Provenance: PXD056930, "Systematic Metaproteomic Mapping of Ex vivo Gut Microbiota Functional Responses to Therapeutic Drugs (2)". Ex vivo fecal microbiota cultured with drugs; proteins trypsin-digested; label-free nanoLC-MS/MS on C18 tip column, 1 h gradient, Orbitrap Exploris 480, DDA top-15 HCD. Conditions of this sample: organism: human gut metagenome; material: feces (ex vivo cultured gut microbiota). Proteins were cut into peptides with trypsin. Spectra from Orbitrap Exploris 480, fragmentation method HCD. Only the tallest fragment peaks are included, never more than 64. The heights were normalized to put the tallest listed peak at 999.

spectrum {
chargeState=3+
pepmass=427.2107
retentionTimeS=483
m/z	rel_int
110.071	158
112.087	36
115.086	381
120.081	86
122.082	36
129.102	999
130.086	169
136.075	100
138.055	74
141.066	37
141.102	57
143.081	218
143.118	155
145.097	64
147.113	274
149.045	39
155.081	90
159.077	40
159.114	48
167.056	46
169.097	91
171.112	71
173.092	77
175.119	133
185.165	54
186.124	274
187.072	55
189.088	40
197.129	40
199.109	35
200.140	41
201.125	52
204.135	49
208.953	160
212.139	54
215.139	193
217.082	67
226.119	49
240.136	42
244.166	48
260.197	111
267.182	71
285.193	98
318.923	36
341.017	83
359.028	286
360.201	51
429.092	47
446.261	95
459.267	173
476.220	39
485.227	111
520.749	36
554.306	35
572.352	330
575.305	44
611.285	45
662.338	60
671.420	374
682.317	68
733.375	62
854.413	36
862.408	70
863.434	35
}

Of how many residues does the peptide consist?
Length: 12 residues.

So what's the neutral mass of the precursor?
The neutral mass is 1278.610 Da, from (m/z − 1.00728) × 3.

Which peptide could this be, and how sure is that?
AAM(+15.99)KEASEGELK [99%]

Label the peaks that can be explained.
y1 (147.113); y2 (260.197); y4 (446.261); y5 (575.305); y6 (662.338); y7 (733.375); y8 (862.408); b2 (143.081); y1-H2O (129.102); y1-NH3 (130.086); b3-CH4SO (226.119); a2 (115.086); int(AM(+15.99)KE) (476.220)

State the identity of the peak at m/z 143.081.
The ion at m/z 143.081 is b2, corresponding to the first 2 residues (AA), charge 1+.

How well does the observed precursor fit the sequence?
Using the theoretical m/z of 427.2115, one obtains an error of -1.8 ppm.